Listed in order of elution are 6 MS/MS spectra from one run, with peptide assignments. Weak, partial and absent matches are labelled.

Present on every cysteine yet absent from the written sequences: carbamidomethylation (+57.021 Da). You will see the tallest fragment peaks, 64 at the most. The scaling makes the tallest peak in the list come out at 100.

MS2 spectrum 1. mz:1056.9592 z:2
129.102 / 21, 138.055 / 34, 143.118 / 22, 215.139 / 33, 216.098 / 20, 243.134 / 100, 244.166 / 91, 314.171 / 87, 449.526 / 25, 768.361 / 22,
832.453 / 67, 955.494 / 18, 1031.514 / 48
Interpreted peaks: 244.17 [y(2)+] | 768.36 [y(8)+] | 243.13 [b(2)+] | 314.17 [b(3)+] | 129.10 [y(1)-H2O+] | 215.14 [a(2)+] | 216.10 [SQ internal]
Call: LEAVSQSSDMHCGHGDSAPK - weak

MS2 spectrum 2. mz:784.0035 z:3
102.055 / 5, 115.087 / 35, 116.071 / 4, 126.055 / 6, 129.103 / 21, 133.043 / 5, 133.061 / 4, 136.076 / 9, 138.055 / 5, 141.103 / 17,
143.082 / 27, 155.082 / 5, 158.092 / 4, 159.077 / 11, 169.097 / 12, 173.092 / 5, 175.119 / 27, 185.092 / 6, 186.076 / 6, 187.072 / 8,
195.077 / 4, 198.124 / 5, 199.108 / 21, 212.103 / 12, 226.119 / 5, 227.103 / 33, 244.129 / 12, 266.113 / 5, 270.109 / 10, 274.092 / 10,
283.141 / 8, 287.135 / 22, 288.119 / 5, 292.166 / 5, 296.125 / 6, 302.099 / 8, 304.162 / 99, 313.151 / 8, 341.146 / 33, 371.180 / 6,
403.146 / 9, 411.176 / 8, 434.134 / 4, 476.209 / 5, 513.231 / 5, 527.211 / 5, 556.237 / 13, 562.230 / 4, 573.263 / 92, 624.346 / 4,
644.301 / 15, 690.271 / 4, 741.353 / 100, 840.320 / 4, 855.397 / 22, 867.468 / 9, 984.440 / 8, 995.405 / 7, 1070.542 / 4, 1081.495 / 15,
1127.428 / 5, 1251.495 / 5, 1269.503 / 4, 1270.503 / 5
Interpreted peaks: 175.12 [y(1)+] | 304.16 [y(2)+] | 476.21 [y(4)+] | 573.26 [y(5)+] | 287.14 [y(5)++] | 644.30 [y(6)+] | 741.35 [y(7)+] | 371.18 [y(7)++] | 855.40 [y(8)+] | 984.44 [y(9)+] | 1081.50 [y(10)+] | 143.08 [b(2)+] | 244.13 [b(3)+] | 1269.50 [b(12)+] | 158.09 [y(1)-NH3+] | 556.24 [y(5)-NH3+] | 226.12 [b(3)-H2O+] | 283.14 [b(4)-H2O+] | 527.21 [b(6)-H2O+] | 690.27 [b(7)-H2O+] | 1251.50 [b(12)-H2O+] | 115.09 [a(2)+] | 141.10 [PA-CO internal] | 155.08 [PG internal] | 159.08 [TG internal] | 169.10 [PA internal] | 173.09 [AT internal] | 185.09 [SP internal] | 187.07 [GE internal] | 199.11 [PE-CO internal] | 212.10 [NP internal] | 227.10 [PE internal] | 270.11 [PGD internal] | 288.12 [TGE internal] | 292.17 [YK internal] | 302.10 [GED internal] | 341.15 [PEN internal] | 403.15 [TGED internal] | 434.13 [ADCS internal] | 102.06 [Imm-E] | 133.04 [Imm-C(cam)] | 136.08 [Imm-Y] | 1270.50 [b(12)+ M+1]
Call: AATGEDYKADCSPENPAPGDER - very strong
Bonds covered: 11 of 21 | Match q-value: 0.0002 | Residues the ladder does not order: G4-S12, G19-D20

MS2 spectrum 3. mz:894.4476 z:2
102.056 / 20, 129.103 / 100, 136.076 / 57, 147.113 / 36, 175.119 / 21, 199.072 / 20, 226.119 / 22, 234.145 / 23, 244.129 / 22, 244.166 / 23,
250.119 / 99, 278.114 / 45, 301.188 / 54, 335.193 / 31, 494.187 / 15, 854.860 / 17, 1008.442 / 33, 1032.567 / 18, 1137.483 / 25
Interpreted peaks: 147.11 [y(1)+] | 234.15 [y(2)+] | 335.19 [y(3)+] | 1032.57 [y(9)+] | 278.11 [b(2)+] | 494.19 [b(4)+] | 129.10 [y(1)-H2O+] | 250.12 [a(2)+] | 244.13 [DK internal] | 136.08 [Imm-Y]
Call: NYTDVYDKNNLLTSK - strong
Bonds covered: 6 of 14 | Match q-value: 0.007 | Residues the ladder does not order: N1-Y2, T3-D4, V5-Y6, D7-L12

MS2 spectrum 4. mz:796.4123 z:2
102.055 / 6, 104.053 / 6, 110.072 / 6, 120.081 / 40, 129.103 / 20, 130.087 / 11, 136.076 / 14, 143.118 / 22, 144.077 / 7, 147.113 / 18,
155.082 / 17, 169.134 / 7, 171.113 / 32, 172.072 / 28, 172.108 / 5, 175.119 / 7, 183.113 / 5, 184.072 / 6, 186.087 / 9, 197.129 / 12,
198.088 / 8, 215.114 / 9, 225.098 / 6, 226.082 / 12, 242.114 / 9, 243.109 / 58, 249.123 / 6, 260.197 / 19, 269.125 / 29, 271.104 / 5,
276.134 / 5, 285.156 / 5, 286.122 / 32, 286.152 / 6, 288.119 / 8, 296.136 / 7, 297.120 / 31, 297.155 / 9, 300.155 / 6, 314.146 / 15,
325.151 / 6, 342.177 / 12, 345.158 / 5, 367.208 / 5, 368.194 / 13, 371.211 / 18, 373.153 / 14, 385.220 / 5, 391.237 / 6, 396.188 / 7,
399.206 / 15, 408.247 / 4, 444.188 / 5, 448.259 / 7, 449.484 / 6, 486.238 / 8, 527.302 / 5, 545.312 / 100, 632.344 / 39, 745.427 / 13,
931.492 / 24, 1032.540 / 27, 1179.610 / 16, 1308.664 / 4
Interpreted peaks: 147.11 [y(1)+] | 260.20 [y(2)+] | 391.24 [y(3)+] | 448.26 [y(4)+] | 545.31 [y(5)+] | 632.34 [y(6)+] | 745.43 [y(7)+] | 931.49 [y(9)+] | 1032.54 [y(10)+] | 1179.61 [y(11)+] | 171.11 [b(2)+] | 285.16 [b(3)+] | 342.18 [b(4)+] | 129.10 [y(1)-H2O+] | 130.09 [y(1)-NH3+] | 325.15 [b(4)-NH3+] | 396.19 [b(5)-NH3+] | 143.12 [a(2)+] | 144.08 [NG-CO internal] | 155.08 [PG internal] | 172.07 [NG internal] | 186.09 [AN internal] | 242.11 [SPG internal] | 243.11 [ANG internal] | 249.12 [FT internal] | 276.13 [GAF internal] | 286.12 [PGM internal] | 288.12 [TGE internal] | 300.16 [GEI internal] | 314.15 [ANGA internal] | 373.15 [SPGM internal] | 399.21 [PGMI internal] | 102.06 [Imm-E] | 104.05 [Imm-M] | 120.08 [Imm-F]
Call: VANGAFTGEISPGMIK - very strong
Bonds covered: 13 of 15 | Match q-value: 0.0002 | Residues the ladder does not order: V1-A2, G8-E9

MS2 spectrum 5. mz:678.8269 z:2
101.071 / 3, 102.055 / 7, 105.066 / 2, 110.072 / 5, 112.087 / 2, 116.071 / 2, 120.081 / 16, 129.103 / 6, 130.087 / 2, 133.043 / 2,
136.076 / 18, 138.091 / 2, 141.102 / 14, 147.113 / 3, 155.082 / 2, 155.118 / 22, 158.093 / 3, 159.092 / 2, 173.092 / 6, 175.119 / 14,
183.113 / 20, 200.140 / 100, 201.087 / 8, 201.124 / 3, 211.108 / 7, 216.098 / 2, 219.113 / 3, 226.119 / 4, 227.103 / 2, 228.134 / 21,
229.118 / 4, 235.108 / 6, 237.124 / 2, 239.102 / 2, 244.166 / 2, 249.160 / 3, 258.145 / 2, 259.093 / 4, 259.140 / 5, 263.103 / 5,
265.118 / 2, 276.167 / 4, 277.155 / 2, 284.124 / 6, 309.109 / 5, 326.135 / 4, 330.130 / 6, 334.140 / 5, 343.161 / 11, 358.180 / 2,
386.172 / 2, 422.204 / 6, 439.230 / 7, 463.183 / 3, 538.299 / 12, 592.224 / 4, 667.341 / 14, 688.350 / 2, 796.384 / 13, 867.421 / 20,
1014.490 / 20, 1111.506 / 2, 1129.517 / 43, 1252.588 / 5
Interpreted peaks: 175.12 [y(1)+] | 276.17 [y(2)+] | 439.23 [y(3)+] | 538.30 [y(4)+] | 667.34 [y(5)+] | 796.38 [y(6)+] | 867.42 [y(7)+] | 1014.49 [y(8)+] | 1129.52 [y(9)+] | 228.13 [b(2)+] | 343.16 [b(3)+] | 158.09 [y(1)-NH3+] | 259.14 [y(2)-NH3+] | 422.20 [y(3)-NH3+] | 1111.51 [y(9)-H2O+] | 211.11 [b(2)-NH3+] | 326.14 [b(3)-NH3+] | 200.14 [a(2)+] | 173.09 [AE-CO internal] | 201.09 [AE internal] | 201.12 [ID-CO internal] | 219.11 [FA internal] | 229.12 [ID internal] | 235.11 [DF-CO internal] | 237.12 [YT-CO internal] | 259.09 [EE internal] | 263.10 [DF internal] | 265.12 [YT internal] | 330.13 [AEE internal] | 334.14 [DFA internal] | 463.18 [DFAE internal] | 102.06 [Imm-E] | 112.09 [Imm-R-NH3] | 120.08 [Imm-F] | 136.08 [Imm-Y]
Call: NIDFAEEVYTR - very strong
Bonds covered: 9 of 10 | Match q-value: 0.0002 | Residues the ladder does not order: N1-I2

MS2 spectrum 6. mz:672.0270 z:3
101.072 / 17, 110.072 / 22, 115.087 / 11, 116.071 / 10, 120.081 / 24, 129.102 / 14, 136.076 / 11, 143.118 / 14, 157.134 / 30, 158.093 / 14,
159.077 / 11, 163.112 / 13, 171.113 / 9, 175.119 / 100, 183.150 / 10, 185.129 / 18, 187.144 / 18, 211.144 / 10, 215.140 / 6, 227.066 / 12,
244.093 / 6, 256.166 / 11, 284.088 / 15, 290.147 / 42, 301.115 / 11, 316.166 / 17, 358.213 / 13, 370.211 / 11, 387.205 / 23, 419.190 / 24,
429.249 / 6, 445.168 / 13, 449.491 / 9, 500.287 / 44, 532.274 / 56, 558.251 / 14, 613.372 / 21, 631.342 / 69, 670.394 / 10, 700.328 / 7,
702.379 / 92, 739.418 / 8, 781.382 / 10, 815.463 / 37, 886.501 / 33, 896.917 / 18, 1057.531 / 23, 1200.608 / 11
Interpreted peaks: 175.12 [y(1)+] | 290.15 [y(2)+] | 419.19 [y(3)+] | 532.27 [y(4)+] | 631.34 [y(5)+] | 702.38 [y(6)+] | 815.46 [y(7)+] | 886.50 [y(8)+] | 211.14 [b(2)+] | 358.21 [b(3)+] | 429.25 [b(4)+] | 500.29 [b(5)+] | 613.37 [b(6)+] | 670.39 [b(7)+] | 1057.53 [b(11)+] | 158.09 [y(1)-NH3+] | 739.42 [b(8)-H2O+] | 183.15 [a(2)+] | 143.12 [LG-CO internal] | 157.13 [AL-CO internal] | 171.11 [LG internal] | 185.13 [AL internal] | 244.09 [QD internal] | 256.17 [AAL internal] | 301.12 [GQD internal] | 316.17 [PFA internal] | 387.21 [PFAA internal] | 101.07 [Imm-Q] | 120.08 [Imm-F]
Call: LPFAALGSGQDAALAVLEDR - very strong
Bonds covered: 15 of 19 | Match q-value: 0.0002 | Residues the ladder does not order: L1-P2, S8-D11

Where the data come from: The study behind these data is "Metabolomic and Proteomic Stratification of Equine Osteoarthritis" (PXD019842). Sample from Equus caballus. Peptides were generated by digestion with trypsin. The measurements were made on Q Exactive.